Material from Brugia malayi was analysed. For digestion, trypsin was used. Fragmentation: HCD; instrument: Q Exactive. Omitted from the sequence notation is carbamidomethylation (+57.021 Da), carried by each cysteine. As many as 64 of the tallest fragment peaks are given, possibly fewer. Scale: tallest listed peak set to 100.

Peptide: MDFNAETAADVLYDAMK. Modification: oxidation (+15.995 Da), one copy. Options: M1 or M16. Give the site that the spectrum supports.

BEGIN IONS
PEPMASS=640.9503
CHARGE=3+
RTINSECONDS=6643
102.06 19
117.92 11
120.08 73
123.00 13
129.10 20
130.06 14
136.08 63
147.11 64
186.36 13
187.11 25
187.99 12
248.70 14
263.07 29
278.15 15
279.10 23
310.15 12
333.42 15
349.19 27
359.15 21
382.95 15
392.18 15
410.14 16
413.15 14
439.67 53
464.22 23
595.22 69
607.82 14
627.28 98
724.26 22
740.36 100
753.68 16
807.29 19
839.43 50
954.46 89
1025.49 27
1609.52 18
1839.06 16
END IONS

M1 fits y5 at 627.28, y6 at 740.36 and y8 at 954.46; the alternative, M16, fails to. M1 carries the modification: M[Oxidation]DFNAETAADVLYDAMK.

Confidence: 0.99
Peak assignments:
102.06,imm E
120.08,imm F
129.10,y1-18
136.08,imm Y
147.11,y1
263.07,b2
278.15,y2
279.10,int. YD
349.19,y3
359.15,int. TAAD
392.18,int. LYD
410.14,b3
464.22,y4
595.22,b5
627.28,y5
724.26,b6
740.36,y6
807.29,b7-18
839.43,y7
954.46,y8
1025.49,y9